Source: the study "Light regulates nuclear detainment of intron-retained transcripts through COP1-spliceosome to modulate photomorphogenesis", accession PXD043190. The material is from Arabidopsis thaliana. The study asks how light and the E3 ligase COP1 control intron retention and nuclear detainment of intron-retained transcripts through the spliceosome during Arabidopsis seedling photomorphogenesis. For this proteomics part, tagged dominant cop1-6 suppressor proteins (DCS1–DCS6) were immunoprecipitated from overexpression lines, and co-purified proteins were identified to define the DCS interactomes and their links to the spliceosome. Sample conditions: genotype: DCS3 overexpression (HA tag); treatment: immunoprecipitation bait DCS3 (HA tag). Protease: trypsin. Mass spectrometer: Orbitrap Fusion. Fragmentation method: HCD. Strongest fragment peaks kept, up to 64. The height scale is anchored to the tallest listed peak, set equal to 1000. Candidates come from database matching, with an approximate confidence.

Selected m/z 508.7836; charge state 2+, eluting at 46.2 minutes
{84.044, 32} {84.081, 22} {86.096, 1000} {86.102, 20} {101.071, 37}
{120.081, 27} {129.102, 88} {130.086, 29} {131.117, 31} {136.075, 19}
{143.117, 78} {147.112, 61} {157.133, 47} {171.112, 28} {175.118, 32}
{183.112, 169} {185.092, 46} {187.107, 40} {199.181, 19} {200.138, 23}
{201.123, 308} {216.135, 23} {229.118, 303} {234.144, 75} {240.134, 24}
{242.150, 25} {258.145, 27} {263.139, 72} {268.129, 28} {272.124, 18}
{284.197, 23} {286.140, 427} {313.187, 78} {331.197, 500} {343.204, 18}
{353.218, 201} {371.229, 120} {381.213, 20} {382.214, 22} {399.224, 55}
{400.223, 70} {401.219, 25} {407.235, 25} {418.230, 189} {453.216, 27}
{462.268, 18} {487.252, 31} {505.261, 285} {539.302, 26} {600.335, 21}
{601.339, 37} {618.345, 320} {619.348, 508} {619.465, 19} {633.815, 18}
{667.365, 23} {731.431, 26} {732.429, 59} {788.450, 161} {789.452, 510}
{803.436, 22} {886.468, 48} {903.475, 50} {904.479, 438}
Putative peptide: LDGLLSSPSK [99%]
Mods: none; Theoretical neutral mass: 1015.5550 Da; Precursor error: -2.3 ppm; Matched intensity: 63%; Cleavages seen: 9 of 9; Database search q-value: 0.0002; Protein match: Uridine/cytidine kinase UKL1, chloroplastic (UKL2, Q9LK34); Protein positions: 25-34; Species: Arabidopsis thaliana; Neutral mass: 1015.553 Da; Order not shown by the fragments: none
Ion assignments:
{84.044, 32}[n/a] {84.081, 22}[imm(K-17)] {86.096, 1000}[imm(L/I)] {86.102, 20}[n/a] {101.071, 37}[n/a]
{120.081, 27}[n/a] {129.102, 88}[y1-18] {130.086, 29}[y1-17] {131.117, 31}[n/a] {136.075, 19}[n/a]
{143.117, 78}[internal-GL-28] {147.112, 61}[y1] {157.133, 47}[n/a] {171.112, 28}[internal-GL] {175.118, 32}[n/a]
{183.112, 169}[n/a] {185.092, 46}[internal-SP] {187.107, 40}[n/a] {199.181, 19}[n/a] {200.138, 23}[n/a]
{201.123, 308}[a2] {216.135, 23}[y2-18] {229.118, 303}[b2] {234.144, 75}[y2] {240.134, 24}[n/a]
{242.150, 25}[n/a] {258.145, 27}[a3] {263.139, 72}[n/a] {268.129, 28}[b3-18] {272.124, 18}[internal-SSP]
{284.197, 23}[internal-GLL] {286.140, 427}[b3] {313.187, 78}[y3-18] {331.197, 500}[y3] {343.204, 18}[n/a]
{353.218, 201}[n/a] {371.229, 120}[a4] {381.213, 20}[b4-18] {382.214, 22}[n/a] {399.224, 55}[b4]
{400.223, 70}[y4-18] {401.219, 25}[n/a] {407.235, 25}[n/a] {418.230, 189}[y4] {453.216, 27}[n/a]
{462.268, 18}[n/a] {487.252, 31}[y5-18] {505.261, 285}[y5] {539.302, 26}[n/a] {600.335, 21}[y6-18]
{601.339, 37}[n/a] {618.345, 320}[y6] {619.348, 508}[n/a] {619.465, 19}[n/a] {633.815, 18}[n/a]
{667.365, 23}[n/a] {731.431, 26}[y7] {732.429, 59}[n/a] {788.450, 161}[y8] {789.452, 510}[n/a]
{803.436, 22}[n/a] {886.468, 48}[n/a] {903.475, 50}[y9] {904.479, 438}[n/a]